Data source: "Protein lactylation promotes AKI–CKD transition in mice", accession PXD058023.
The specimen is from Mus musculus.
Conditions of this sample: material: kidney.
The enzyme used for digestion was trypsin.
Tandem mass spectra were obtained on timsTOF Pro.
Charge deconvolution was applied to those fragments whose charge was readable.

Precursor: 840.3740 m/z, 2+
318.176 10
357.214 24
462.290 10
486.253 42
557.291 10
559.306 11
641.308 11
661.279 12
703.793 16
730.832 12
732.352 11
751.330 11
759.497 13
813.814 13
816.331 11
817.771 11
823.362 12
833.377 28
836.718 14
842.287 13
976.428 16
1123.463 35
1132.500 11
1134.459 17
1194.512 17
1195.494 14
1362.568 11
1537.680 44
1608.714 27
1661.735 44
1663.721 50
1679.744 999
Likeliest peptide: AAK[hydroxyisobutyryl]EAM[Oxidation]EDGEIDGNK 0.90
PTMs: hydroxyisobutyrylation on K3 and oxidation on M6; Molecular formula: C67H110N18O30S; Mass error: -1.3 ppm; Share of listed intensity explained: 82%; Bond coverage: 10 of 14; Neutral mass: 1678.733 Da; Residues whose order the peaks leave open: G9-E10, I11-D12, G13-K15
Fragment assignments:
* 1679.744 = p
* 1537.680 = y13
* 486.253 = b4
* 1123.463 = y10
* 833.377 = b7
* 1608.714 = y14
* 357.214 = b3
* 1194.512 = y11
* 1134.459 = b10
* 976.428 = y9
* 816.331 = b7-NH3
* 1362.568 = b12
* 732.352 = y7
* 318.176 = y3
* 557.291 = b5